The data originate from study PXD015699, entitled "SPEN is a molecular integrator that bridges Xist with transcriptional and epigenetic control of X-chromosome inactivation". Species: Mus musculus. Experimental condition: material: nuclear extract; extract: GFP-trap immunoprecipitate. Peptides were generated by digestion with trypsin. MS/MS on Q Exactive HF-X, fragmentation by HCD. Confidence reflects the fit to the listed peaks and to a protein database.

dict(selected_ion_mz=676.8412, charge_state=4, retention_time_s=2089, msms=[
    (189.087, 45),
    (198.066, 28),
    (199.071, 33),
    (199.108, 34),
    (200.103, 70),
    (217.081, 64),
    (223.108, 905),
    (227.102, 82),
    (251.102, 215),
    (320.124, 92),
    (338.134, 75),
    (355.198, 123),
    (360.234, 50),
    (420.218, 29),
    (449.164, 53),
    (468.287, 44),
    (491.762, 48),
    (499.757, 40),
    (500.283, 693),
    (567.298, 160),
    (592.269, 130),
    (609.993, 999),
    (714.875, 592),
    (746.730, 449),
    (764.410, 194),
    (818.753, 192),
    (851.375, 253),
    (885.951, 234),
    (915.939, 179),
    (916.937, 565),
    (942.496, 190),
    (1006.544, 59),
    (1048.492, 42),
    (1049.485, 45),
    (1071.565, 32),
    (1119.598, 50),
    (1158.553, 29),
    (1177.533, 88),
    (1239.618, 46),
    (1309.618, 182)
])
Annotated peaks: 500.283 y8^2+; 420.218 y11^3+ +SGD; 714.875 y13^2+ +GL; 764.410 y14^2+ +V; 885.951 y16^2+ +NE; 942.496 y17^2+ +I; 1006.544 y18^2+ +K; 1119.598 y20^2+ +PE; 746.730 y20^3+; 818.753 y22^3+ +SE; 251.102 b2 +SY; 338.134 b3 +S; 1048.492 b9; 1177.533 b10 +E; 320.124 b3-H2O; 449.164 b4-H2O; 223.108 a2; 189.087 int(SE-CO); 199.071 int(SE-H2O); 199.108 int(PT); 217.081 int(SE); 227.102 int(EP); 355.198 int(PEK)
Peptide matches:
1. SYSEPEKINEVGLSGDHRPHPTVR: 90%
Mods: none
Formula: C116H182N36O39
Theoretical neutral mass: 2703.3365 Da
Matched intensity: 61%
Cleavages seen: 11 of 23
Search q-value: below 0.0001
Protein's organism: Mus musculus
Order taken from the database: S1-Y2, P5-E6, G12-L13, S14-D16, H17-R24